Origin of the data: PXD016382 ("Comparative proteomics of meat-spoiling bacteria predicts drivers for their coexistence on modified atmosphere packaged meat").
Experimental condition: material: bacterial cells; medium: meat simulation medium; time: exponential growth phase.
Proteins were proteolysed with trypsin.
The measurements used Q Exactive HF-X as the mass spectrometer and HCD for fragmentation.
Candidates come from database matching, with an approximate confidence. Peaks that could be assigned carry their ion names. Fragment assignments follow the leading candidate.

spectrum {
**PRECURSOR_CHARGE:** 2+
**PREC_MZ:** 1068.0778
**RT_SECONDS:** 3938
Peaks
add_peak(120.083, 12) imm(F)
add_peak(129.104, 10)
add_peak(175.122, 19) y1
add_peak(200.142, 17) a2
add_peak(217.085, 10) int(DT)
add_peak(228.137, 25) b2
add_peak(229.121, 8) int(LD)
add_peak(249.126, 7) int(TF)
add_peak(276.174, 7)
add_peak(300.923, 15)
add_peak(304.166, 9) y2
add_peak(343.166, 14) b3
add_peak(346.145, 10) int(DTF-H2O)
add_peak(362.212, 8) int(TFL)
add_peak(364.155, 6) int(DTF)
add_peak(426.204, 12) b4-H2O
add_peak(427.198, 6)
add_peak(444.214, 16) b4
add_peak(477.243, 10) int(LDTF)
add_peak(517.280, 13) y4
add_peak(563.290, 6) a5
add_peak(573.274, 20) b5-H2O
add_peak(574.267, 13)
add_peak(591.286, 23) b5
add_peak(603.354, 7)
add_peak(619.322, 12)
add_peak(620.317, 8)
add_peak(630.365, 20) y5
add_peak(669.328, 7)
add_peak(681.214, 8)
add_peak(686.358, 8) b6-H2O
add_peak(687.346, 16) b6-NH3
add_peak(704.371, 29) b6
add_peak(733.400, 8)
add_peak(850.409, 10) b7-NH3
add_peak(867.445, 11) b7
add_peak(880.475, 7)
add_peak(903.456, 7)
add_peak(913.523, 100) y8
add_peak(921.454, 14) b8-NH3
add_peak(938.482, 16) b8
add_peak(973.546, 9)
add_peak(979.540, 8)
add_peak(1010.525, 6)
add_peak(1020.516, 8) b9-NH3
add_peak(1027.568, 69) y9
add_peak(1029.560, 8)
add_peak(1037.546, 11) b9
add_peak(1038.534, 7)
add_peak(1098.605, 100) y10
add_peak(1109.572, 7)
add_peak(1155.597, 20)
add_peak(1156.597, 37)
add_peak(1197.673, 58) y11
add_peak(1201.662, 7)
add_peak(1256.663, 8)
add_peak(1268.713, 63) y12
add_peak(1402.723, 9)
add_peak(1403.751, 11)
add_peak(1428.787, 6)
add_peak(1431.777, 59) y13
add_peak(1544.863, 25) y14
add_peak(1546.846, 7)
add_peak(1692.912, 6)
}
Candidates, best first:
1) NLDTFLYAVANPSVLNVER - 99%
Chemical formula: C96H151N25O30
Mass error: +16.5 ppm
Intensity explained: 76%
Bond coverage: 14 of 18
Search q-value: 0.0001
Species: Brochothrix thermosphacta
Stretches of unproven order: N1-L2, P12-V14, N16-V17